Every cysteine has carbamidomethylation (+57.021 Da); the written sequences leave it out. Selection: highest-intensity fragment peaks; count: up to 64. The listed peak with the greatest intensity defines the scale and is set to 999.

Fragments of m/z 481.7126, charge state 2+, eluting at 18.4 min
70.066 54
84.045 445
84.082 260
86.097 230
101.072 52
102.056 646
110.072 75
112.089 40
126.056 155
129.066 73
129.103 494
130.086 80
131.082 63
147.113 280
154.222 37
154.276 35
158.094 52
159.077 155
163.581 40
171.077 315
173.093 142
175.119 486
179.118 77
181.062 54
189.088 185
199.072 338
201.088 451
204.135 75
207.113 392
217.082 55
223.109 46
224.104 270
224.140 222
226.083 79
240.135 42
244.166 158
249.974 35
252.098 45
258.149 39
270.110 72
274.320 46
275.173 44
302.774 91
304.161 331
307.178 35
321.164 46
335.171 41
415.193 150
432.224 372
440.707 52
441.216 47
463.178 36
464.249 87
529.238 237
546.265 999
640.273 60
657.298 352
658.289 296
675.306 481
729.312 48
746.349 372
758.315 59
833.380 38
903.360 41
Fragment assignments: 175.119 y1+ +R, 304.161 y2+ +E, 432.224 y3+ +Q, 546.265 y4+ +N, 675.306 y5+ +E, 746.349 y6+ +A, 833.380 y7+ +S, 217.082 b2+ +ES, 158.094 y1-NH3+, 415.193 y3-NH3+, 529.238 y4-NH3+, 657.298 y5-H2O+, 658.289 y5-NH3+, 729.312 y6-NH3+, 199.072 b2-H2O+, 270.110 b3-H2O+, 102.056 a1+, 189.088 a2+, 131.082 internal-SA-CO, 159.077 internal-SA, 173.093 internal-AE-CO, 201.088 internal-AE, 84.045 imm(E-H2O), 101.072 imm(Q), 112.089 imm(R-NH3)
Best hit: ESAENQER
Est. probability: 99%
Could also be: none close
PTMs: none
Theoretical neutral mass: 961.4101 Da
Share of listed intensity explained: 61%
Backbone bonds with an ion: 7 of 7
Source protein: LD39986p (Rab10, O15971)
Position in protein: 178-185
Taxon: Drosophila melanogaster
Residues whose order the peaks leave open: none

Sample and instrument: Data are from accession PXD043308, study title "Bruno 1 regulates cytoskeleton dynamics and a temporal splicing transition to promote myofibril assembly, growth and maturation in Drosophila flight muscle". The sample under study is from Drosophila melanogaster. The sample: material: flight muscle. The protease here was trypsin. MS/MS on Q Exactive HF, fragmentation by HCD.